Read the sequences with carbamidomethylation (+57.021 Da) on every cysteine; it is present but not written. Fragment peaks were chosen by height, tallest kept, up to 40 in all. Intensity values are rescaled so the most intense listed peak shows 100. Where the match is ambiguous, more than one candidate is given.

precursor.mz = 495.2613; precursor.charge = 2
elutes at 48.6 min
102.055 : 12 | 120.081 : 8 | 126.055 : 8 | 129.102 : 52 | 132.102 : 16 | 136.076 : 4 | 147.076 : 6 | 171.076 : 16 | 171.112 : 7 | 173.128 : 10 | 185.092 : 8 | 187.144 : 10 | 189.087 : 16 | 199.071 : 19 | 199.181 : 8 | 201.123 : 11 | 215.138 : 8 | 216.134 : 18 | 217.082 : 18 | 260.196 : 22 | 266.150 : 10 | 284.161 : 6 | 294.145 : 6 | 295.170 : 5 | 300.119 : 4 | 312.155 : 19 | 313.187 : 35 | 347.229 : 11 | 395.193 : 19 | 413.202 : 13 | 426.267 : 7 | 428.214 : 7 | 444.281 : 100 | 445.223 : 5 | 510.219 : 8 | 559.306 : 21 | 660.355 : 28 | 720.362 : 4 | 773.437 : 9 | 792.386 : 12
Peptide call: ESLTDPSKL
ID confidence: 0.99
Other contenders: nothing close
Mods: none
Calculated monoisotopic mass: 988.5077 Da
Cleavages seen: 7 of 8
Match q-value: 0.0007
Measured neutral mass: 988.508 Da
Order not shown by the fragments: E1-S2
Assignments:
- 102.055: a1+
- 132.102: y1+
- 173.128: internal SL-CO
- 185.092: internal PS
- 187.144: internal LT-CO
- 189.087: a2+
- 199.071: b2-H2O+
- 201.123: internal SL
- 215.138: internal LT
- 216.134: internal SK
- 217.082: b2+
- 260.196: y2+
- 300.119: internal DPS
- 312.155: b3-H2O+
- 313.187: internal PSK
- 347.229: y3+
- 413.202: b4-H2O+
- 426.267: y4-H2O+
- 428.214: internal DPSK
- 444.281: y4+
- 559.306: y5+
- 660.355: y6+
- 773.437: y7+

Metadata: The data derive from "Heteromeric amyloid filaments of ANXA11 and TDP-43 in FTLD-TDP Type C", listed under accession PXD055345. Taxon: Homo sapiens. Experimental condition: material: prefrontal cortex, sarkosyl-insoluble filament extract; clinical group: FTLD-TDP type C; extract: sarkosyl-insoluble, chymotrypsin digest; fraction: 1. The peptides come from proteins digested with chymotrypsin. Mass spectrometer Q Exactive Plus, fragmentation HCD.